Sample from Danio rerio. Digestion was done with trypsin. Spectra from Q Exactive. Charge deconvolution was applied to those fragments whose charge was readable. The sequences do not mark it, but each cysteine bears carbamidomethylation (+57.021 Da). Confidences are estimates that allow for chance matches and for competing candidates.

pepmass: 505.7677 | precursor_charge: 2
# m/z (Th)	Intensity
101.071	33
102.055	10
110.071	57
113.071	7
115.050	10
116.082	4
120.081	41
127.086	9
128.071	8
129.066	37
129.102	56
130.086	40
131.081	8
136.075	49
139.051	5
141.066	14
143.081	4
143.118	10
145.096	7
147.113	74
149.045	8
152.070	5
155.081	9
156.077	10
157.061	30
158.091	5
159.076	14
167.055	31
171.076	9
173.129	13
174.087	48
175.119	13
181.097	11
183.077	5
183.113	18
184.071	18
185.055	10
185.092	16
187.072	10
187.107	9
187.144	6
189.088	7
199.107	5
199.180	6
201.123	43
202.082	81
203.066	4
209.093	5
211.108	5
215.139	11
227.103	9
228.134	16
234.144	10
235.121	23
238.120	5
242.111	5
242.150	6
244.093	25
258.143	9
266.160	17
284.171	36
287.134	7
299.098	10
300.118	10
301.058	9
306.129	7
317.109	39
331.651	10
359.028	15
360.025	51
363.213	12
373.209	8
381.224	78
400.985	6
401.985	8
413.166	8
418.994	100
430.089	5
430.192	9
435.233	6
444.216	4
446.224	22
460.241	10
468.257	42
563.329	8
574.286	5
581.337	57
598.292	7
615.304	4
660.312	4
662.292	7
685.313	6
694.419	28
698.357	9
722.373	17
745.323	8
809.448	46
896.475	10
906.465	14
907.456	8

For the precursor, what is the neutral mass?
1009.521 Da, found by subtracting 1.00728 from the m/z and multiplying the difference by 2.

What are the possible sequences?
- NSDIISPHK, 0.99

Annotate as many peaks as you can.
ion	m/z
H immonium	110.071
y1-18	129.102
y1-17	130.086
y1	147.113
a2	174.087
b2-18	184.071
b2-17	185.055
b2	202.082
y2-18	266.160
y2	284.171
b3-18	299.098
b3	317.109
y3-18	363.213
y3	381.224
b4-17	413.166
b4	430.192
int ISPH	435.233
y4	468.257
y5-18	563.329
y5	581.337
y6	694.419
y7	809.448
y8	896.475

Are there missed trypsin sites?
No, none.

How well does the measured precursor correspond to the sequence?
The theoretical value, m/z 505.7669, yields a relative error of +1.6 ppm.